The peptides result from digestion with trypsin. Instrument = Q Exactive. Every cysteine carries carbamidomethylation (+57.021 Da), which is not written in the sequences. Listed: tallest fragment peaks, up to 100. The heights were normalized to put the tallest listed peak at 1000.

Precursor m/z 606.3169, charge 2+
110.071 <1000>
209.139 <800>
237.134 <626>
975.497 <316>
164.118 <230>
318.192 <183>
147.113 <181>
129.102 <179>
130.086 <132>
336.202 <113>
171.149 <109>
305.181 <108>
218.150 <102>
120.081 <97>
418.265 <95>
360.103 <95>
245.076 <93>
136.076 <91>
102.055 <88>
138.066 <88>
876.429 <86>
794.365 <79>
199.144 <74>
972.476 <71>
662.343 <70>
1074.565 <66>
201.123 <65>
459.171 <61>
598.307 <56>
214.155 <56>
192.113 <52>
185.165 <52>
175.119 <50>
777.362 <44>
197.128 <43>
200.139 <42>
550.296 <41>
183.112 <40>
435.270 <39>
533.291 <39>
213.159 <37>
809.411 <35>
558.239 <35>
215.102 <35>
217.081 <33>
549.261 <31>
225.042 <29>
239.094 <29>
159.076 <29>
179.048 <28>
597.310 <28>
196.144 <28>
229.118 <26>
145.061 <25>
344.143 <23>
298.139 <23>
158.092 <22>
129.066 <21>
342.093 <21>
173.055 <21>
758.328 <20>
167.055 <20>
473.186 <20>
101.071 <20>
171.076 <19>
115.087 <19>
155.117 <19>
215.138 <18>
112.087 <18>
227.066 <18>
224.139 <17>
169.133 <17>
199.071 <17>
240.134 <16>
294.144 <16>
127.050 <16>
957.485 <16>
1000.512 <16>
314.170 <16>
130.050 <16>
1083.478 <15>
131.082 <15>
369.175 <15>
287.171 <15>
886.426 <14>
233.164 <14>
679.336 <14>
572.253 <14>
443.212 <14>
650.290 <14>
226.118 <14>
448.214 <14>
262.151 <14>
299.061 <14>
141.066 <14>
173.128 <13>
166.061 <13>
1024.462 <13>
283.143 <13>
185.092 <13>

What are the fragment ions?
147.11	y1+ +K
218.15	y2+ +A
305.18	y3+ +S
418.27	y4+ +L
533.29	y5+ +D
777.36	y7+ +DE
876.43	y8+ +V
975.50	y9+ +V
1074.57	y10+ +V
237.13	b2+ +HV
336.20	b3+ +V
435.27	b4+ +V
550.30	b5+ +D
679.34	b6+ +E
794.37	b7+ +D
129.10	y1-H2O+
130.09	y1-NH3+
200.14	y2-H2O+
201.12	y2-NH3+
287.17	y3-H2O+
957.49	y9-H2O+
318.19	b3-H2O+
209.14	a2+
597.31	precursor-H2O++
131.08	internal SA-CO
141.07	internal SA-H2O
159.08	internal SA
171.15	internal VV-CO
199.14	internal VV
215.10	internal VD
217.08	internal DE-CO
227.07	internal DE-H2O
229.12	internal DL
245.08	internal DE
314.17	internal VVD
342.09	internal DED-H2O
344.14	internal VDE
360.10	internal DED
443.21	internal VVDE
459.17	internal VDED
473.19	internal DEDL
102.06	Imm-E
110.07	Imm-H

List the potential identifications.
HVVVDEDLSAK
Match probability: 99%
Looks chimeric with: QIYFITGESR [z=2] - y1+ 175.12, y2+ 262.15, y4+ 448.21, y5+ 549.26, y6+ 662.34, y7+ 809.41, y8+ 972.48